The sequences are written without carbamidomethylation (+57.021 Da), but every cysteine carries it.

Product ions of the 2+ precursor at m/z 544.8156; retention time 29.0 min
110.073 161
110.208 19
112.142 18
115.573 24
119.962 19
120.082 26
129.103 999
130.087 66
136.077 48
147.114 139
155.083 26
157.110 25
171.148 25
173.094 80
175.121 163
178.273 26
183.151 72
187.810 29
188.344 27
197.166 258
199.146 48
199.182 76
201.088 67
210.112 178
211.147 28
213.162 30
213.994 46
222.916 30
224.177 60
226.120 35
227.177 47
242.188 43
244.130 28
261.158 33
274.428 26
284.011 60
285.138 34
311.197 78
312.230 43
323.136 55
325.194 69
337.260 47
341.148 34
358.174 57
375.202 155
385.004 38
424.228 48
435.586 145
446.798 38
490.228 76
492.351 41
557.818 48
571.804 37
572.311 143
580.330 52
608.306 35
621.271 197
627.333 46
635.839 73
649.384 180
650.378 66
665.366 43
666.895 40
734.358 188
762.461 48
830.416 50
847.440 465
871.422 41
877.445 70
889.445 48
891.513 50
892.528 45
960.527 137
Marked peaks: 129.103 -> y1-H2O, 130.087 -> y1-NH3, 147.114 -> y1, 224.177 -> b2-H2O, 242.188 -> b2, 244.130 -> y2-NH3, 261.158 -> y2, 337.260 -> b3-H2O, 358.174 -> y3-NH3, 375.202 -> y3, 424.228 -> y7++, 490.228 -> y4, 621.271 -> y5, 734.358 -> y6, 830.416 -> y7-NH3, 847.440 -> y7, 960.527 -> y8
Call: KILLMDNNK, 0.99
Modified residues: none | Monoisotopic mass: 1087.6060 Da | Backbone bonds with an ion: 8 of 8 | Protein match: Leucine-rich repeat transmembrane neuronal protein 2 (LRRTM2, O43300) | Organism: Homo sapiens | Precursor neutral mass: 1087.617 Da | Residues whose order the peaks leave open: none

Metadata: Sample from Homo sapiens. These are HCD spectra.